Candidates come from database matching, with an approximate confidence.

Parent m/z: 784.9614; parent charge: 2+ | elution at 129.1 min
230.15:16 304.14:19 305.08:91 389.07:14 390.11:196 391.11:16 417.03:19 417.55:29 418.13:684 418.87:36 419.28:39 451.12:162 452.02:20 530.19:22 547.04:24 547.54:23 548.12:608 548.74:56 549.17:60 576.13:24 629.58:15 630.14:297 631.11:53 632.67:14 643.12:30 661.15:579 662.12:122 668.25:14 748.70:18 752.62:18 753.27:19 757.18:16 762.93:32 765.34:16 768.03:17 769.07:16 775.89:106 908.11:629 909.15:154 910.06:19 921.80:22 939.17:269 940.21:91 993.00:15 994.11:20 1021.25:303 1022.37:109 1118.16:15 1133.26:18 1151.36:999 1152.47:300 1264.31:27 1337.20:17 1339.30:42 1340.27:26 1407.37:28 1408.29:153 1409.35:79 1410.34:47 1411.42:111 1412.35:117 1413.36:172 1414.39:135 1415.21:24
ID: (tmtpro)-LPDYDLPK(tmtpro)
Est. probability: 0.99
Chemical formula: C61[13C]14H119N11[15N]4O20
Calculated monoisotopic mass: 1567.9107 Da
Precursor error: -1.6 ppm
Matched intensity: 77%
Backbone bonds with an ion: 5 of 7
Residues the ladder does not order: P2-D3, Y4-D5
Peak labels:
390.11,a1
418.13,b1
451.12,y1
452.02,y1 M+1
530.19,y2-H2O
548.12,y2
576.13,y7++
630.14,b3
631.11,b3 M+1
643.12,y3-H2O
661.15,y3
662.12,y3 M+1
775.89,prec-H2O++
908.11,b5
909.15,b5 M+1
939.17,y5
940.21,y5 M+1
1021.25,b6
1022.37,b6 M+1
1151.36,y7
1152.47,y7 M+1

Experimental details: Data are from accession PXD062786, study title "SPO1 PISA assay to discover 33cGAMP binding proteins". This sample is of Bacillus phage SPO1 origin. The study asks which proteins in Bacillus phage SPO1-infected cell lysate bind the bacterial immune signal 3′3′-cGAMP, as part of discovering the anti-CBASS protein Acb4. Lysates were incubated with buffer, 3′3′-cGAMP or 3′3′-cGG, heated across a temperature gradient, and the soluble proteins were compared by TMT-multiplexed proteome integral solubility alteration (PISA) proteomics. Sample details: material: phage-infected cell lysate; extract: soluble protein after heat treatment (PISA); multiplexed conditions: buffer control, 3′3′-cGAMP 200 µM, 3′3′-cGG 200 µM; heat gradient 48–58 °C. The enzyme used for digestion was trypsin. Mass spectrometer Orbitrap Eclipse, fragmentation CID. Fragments were measured at unit resolution, so match them within 0.5 m/z.